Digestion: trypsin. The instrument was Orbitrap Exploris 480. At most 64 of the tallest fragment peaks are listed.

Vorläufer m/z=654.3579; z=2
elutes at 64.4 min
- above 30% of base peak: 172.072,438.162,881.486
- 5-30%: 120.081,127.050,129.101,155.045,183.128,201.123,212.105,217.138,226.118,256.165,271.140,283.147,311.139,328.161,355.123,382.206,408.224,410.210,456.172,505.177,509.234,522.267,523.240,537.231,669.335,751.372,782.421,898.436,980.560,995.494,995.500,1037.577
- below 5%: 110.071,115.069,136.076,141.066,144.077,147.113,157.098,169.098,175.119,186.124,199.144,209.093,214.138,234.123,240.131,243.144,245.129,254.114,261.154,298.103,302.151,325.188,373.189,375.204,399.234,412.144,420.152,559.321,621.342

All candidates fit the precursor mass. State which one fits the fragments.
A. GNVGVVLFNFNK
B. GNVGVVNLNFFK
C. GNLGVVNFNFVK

Option A: GNVGVVLFNFNK. Matched b and y ions stand at 12 for A, 8 for B and 2 for C.

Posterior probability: 99%
What each peak is:
F immonium 120.08
y1-H2O 129.10
a2 144.08
y1 147.11
b2-NH3 155.05
b2 172.07
a3 243.14
b3-NH3 254.11
int. VGV 256.17
y2 261.15
b3 271.14
b4-NH3 311.14
b4 328.16
int. LFN 375.20
y3 408.22
y4 522.27
y5 669.34
y6 782.42
y7 881.49
y8 980.56
y9 1037.58